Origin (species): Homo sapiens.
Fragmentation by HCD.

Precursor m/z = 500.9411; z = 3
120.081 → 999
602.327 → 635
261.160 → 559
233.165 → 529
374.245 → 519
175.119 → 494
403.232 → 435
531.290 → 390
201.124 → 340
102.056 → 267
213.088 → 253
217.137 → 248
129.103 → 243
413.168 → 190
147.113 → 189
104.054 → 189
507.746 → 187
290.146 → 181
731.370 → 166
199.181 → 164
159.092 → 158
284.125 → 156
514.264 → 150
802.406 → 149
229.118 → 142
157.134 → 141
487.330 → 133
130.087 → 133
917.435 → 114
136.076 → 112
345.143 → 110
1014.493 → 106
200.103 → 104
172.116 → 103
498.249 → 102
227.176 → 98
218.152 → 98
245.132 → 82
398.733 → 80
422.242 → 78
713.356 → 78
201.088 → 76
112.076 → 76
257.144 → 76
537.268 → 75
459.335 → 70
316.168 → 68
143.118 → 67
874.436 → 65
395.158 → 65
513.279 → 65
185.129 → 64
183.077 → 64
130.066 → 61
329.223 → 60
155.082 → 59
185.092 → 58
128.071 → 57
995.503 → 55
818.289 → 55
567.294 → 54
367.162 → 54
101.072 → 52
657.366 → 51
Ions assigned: 120.081 is imm(F), 602.327 is y5, 261.160 is b2, 233.165 is a2, 374.245 is b3, 175.119 is y1, 403.232 is y3, 531.290 is y4, 201.124 is internal-LD-28, 102.056 is imm(E), 213.088 is internal-PD, 413.168 is internal-PDAE, 507.746 is y9^2, 290.146 is y2, 731.370 is y6, 199.181 is internal-LI-28, 284.125 is internal-PDA, 514.264 is y4-17, 802.406 is y7, 229.118 is internal-LD, 487.330 is b4, 917.435 is y8, 1014.493 is y9, 200.103 is internal-AQ, 227.176 is internal-LI, 713.356 is y6-18, 201.088 is internal-AE, 257.144 is y4-18^2, 459.335 is a4, 513.279 is y4-18, 183.077 is internal-AE-18, 185.092 is internal-PD-28, 101.072 is imm(Q)
ID: FLILPDAEAQLDR
Confidence: 0.65
Other candidates: FLLLPDAEAQLDR (prob. 0.30)